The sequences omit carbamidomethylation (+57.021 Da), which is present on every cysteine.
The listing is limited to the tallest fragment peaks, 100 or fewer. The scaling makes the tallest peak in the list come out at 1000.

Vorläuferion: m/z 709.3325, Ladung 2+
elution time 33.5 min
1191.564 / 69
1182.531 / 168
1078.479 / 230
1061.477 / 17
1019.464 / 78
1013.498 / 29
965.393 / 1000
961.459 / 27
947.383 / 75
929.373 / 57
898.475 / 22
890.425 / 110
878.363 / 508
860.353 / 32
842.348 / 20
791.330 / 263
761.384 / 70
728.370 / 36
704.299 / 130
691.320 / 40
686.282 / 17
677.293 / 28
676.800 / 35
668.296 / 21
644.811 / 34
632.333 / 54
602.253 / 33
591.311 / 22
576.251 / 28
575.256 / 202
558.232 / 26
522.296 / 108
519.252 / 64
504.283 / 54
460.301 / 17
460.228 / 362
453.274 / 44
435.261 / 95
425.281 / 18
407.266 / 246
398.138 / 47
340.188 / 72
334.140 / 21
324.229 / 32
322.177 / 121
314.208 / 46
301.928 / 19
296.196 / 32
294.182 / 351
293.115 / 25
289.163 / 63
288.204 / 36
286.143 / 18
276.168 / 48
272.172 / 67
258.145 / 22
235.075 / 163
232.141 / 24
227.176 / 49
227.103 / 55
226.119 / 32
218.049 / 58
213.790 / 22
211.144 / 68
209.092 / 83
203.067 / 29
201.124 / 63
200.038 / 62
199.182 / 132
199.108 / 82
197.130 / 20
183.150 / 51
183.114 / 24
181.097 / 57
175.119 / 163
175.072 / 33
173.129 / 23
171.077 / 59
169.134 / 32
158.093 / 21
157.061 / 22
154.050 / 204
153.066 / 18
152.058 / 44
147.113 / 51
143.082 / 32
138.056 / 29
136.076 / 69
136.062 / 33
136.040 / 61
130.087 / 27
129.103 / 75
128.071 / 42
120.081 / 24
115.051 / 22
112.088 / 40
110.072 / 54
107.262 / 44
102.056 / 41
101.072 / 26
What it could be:
* EPLLSSSEN[+0.9840]GNGGR [0.98]
Modifications: deamidation on N9; Molecular formula: C56H92N18O25; Matched intensity: 58%; Backbone bonds with an ion: 12 of 13; Protein match: Rho guanine nucleotide exchange factor 1 (ARHGEF1, Q92888); Location: 782-795; Protein's organism: Homo sapiens; Precursor neutral mass: 1416.650 Da
Matched peaks:
102.06 a1
112.09 imm. R-NH3
115.05 internal-GG
157.06 internal-SS-H2O
158.09 y1-NH3
173.13 internal-LS-CO
175.07 internal-SS
175.12 y1
183.11 internal-LS-H2O
183.15 internal-PL-CO
199.11 a2
199.18 internal-LL-CO
201.12 internal-LS
209.09 b2-H2O
211.14 internal-PL
227.10 b2
227.18 internal-LL
232.14 y2
289.16 y3
296.20 internal-LLS-H2O
314.21 internal-LLS
322.18 b3-H2O
324.23 internal-PLL
340.19 b3
435.26 b4-H2O
453.27 b4
460.23 y5
522.30 b5-H2O
558.23 y6-NH3
575.26 y6
644.81 y13(2+)
686.28 y7-H2O
704.30 y7
791.33 y8
860.35 y9-H2O
878.36 y9
947.38 y10-H2O
965.39 y10
1078.48 y11
1191.56 y12

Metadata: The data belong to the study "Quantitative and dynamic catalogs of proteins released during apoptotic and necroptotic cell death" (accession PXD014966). Source organism: Homo sapiens. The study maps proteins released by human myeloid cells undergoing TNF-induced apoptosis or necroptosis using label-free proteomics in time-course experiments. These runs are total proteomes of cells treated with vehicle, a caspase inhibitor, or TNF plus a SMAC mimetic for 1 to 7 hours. Sample conditions: time: 7 h; method: label-free. Protein digestion was performed with trypsin. MS2 fragmentation method: HCD.